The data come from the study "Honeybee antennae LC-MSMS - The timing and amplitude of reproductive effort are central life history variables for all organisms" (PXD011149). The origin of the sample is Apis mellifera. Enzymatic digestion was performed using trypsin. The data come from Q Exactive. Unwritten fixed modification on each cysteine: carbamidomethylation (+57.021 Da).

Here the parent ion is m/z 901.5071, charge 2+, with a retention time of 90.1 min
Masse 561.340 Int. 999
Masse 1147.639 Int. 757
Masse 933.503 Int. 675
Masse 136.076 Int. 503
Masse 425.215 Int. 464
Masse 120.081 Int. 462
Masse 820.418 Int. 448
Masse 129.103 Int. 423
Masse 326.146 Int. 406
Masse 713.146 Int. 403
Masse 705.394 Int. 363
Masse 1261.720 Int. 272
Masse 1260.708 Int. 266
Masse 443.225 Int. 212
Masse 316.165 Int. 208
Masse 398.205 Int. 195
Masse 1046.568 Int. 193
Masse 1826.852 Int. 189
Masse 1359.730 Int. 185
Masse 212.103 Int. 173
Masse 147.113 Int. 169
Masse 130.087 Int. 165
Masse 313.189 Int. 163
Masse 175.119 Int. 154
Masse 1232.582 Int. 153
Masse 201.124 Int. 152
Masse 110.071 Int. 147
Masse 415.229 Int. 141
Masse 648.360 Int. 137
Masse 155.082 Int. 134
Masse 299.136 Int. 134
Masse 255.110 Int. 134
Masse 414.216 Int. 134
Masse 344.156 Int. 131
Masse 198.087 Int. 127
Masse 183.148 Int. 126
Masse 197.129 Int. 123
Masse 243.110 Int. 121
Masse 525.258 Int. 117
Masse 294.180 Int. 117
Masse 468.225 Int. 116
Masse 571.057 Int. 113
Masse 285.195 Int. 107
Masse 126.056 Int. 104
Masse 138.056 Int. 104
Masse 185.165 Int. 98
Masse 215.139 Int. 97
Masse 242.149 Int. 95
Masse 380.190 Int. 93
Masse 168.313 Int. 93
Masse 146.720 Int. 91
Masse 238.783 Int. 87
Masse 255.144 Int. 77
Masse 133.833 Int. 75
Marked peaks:
147.113 → y1 +K
561.340 → y5
705.394 → y7 +GS
820.418 → y8 +D
933.503 → y9 +L
1147.639 → y11 +TL
1260.708 → y12 +L
243.110 → b3 +AGN
344.156 → b4 +T
443.225 → b5 +V
129.103 → y1-H2O
130.087 → y1-NH3
326.146 → b4-H2O
425.215 → b5-H2O
415.229 → a5
197.129 → internal LT-H2O
201.124 → internal TV
215.139 → internal LT
316.165 → internal PAF
120.081 → F immonium
1261.720 → y12 13C
Leading candidate: AGNTVVLTLLDGSPAFVK
Est. probability: 99%
Not ruled out: -
Modified residues: none
Formula: C82H136N20O25
Explained intensity: 59%
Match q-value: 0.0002